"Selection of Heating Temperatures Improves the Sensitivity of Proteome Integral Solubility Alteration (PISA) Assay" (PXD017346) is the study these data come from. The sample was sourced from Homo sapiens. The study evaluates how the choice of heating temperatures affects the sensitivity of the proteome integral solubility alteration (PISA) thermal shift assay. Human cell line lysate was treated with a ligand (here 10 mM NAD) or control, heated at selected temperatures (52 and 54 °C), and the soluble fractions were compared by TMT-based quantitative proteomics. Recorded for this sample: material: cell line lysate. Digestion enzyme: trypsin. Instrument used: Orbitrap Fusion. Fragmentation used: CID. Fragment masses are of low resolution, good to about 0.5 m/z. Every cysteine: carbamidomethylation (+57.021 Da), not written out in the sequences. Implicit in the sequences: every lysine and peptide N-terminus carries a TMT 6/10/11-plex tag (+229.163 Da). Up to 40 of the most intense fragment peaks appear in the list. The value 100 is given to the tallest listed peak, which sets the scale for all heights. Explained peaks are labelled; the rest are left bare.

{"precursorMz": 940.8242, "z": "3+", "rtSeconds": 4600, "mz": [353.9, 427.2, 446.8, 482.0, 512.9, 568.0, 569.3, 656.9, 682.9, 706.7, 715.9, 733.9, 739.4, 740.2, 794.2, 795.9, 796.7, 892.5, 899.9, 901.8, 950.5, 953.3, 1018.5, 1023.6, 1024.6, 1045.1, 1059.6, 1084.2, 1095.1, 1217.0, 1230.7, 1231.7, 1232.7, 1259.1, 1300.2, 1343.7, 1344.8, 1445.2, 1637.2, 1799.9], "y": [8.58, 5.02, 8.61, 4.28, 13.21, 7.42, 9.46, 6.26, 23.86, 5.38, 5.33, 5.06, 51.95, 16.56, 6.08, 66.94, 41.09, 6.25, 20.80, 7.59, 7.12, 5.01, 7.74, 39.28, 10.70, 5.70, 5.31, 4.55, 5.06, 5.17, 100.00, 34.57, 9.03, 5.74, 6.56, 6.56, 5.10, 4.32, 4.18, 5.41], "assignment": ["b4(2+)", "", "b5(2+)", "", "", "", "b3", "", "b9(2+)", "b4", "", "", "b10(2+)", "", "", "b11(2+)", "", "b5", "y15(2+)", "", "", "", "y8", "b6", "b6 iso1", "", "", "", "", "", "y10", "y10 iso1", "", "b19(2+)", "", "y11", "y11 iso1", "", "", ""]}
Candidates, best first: {"LLLHWMPEDILPDVWVNESER": "90%"}
Modifications: only the fixed ones
Chemical formula: C127[13C]4H199N30[15N]O36S
Precursor mass error: -0.4 ppm
Share of listed intensity explained: 69%
Cleavages seen: 9 of 20
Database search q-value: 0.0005
Source protein: Zinc finger protein AEBP2 (AEBP2, Q6ZN18)
Position in protein: 447-467
Organism: Homo sapiens